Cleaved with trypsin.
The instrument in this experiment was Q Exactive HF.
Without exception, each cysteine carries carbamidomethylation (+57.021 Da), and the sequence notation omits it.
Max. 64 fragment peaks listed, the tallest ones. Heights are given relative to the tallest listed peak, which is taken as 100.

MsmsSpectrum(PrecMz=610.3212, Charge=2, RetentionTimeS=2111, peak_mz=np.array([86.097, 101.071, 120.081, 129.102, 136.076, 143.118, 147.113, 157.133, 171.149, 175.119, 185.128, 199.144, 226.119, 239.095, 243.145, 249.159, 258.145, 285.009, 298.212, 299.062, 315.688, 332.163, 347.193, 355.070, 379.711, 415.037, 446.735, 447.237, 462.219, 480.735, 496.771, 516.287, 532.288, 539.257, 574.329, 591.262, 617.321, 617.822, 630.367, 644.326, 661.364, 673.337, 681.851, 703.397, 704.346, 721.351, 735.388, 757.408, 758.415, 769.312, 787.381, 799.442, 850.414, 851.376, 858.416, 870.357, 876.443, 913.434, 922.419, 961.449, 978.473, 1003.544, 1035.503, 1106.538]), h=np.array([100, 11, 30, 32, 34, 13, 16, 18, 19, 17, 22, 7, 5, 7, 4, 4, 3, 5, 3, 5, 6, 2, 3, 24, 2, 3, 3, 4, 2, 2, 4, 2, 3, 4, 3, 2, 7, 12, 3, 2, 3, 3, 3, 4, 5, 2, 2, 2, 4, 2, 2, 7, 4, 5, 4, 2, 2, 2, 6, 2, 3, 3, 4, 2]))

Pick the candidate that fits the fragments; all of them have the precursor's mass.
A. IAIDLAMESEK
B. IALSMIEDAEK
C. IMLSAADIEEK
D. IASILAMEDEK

Candidate B: IALSMIEDAEK.

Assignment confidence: very likely, 90%
Assigned peaks:
147.113: y1
347.193: y3
462.219: y4
591.262: y5
704.346: y6
922.419: y8
1035.503: y9
1106.538: y10
185.128: b2
298.212: b3
516.287: b5
758.415: b7
129.102: y1-H2O
258.145: y2-H2O
157.133: a2
332.163: internal-LSM
86.097: imm L/I